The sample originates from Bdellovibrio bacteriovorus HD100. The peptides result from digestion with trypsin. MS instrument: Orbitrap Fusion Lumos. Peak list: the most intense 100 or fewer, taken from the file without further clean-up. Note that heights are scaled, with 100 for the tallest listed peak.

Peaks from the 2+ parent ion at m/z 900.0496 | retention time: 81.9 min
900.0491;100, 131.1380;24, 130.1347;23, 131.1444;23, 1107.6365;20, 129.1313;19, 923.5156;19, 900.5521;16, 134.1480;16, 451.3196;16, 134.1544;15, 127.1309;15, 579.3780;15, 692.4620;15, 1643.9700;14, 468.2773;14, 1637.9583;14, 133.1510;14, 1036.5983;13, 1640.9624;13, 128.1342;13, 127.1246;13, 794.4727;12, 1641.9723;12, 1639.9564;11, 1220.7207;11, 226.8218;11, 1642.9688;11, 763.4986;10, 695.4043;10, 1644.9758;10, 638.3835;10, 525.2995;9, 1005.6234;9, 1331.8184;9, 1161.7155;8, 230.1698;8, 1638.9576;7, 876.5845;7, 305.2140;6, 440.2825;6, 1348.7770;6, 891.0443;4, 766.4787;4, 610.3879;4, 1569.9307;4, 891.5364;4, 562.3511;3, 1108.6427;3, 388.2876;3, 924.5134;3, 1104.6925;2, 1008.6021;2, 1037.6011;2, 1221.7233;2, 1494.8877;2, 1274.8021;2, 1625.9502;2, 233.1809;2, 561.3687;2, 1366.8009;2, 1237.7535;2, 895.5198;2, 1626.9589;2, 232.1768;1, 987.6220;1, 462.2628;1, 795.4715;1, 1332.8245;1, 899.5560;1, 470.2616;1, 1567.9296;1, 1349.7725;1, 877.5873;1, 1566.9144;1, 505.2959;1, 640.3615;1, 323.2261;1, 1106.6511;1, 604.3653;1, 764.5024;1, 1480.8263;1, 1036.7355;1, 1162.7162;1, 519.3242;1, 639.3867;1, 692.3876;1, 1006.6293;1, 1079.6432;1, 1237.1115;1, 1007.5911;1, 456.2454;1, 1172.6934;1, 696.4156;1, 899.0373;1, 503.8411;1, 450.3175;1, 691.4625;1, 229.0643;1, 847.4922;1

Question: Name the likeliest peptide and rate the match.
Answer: [TMTpro]-YGLGVELALQK[TMTpro] (99%)

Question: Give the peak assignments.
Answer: tag reporter at 127.1246, tag reporter at 127.1309, tag reporter at 128.1342, tag reporter at 129.1313, tag reporter at 130.1347, tag reporter at 131.1380, tag reporter at 131.1444, tag reporter at 133.1510, tag reporter at 134.1480, tag reporter at 134.1544, tag ion at 305.2140, a1 at 440.2825, y1 at 451.3196, b1 at 468.2773, b2 at 525.2995, y2-H2O at 561.3687, y2-NH3 at 562.3511, y2 at 579.3780, a3 at 610.3879, b3 at 638.3835, b3+i at 639.3867, y3 at 692.4620, b4 at 695.4043, y4 at 763.4986, y4+i at 764.5024, a5 at 766.4787, b5 at 794.4727, b5+i at 795.4715, y5 at 876.5845, y5+i at 877.5873, precursor-H2O²⁺ at 891.0443, a6 at 895.5198, precursor²⁺ at 900.0491, precursor²⁺+i at 900.5521, b6 at 923.5156, b6+i at 924.5134, y6-H2O at 987.6220, y6 at 1005.6234, y6+i at 1006.6293, a7 at 1008.6021, b7 at 1036.5983, b7+i at 1037.6011, a8 at 1079.6432, y7 at 1104.6925, b8 at 1107.6365, b8+i at 1108.6427, y8 at 1161.7155, y8+i at 1162.7162, b9 at 1220.7207, b9+i at 1221.7233, y9 at 1274.8021, y10 at 1331.8184, y10+i at 1332.8245, b10 at 1348.7770, b10+i at 1349.7725

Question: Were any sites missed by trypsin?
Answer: It has none.

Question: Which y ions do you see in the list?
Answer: y1, y2, y3, y4, y5, y6, y7, y8, y9 and y10.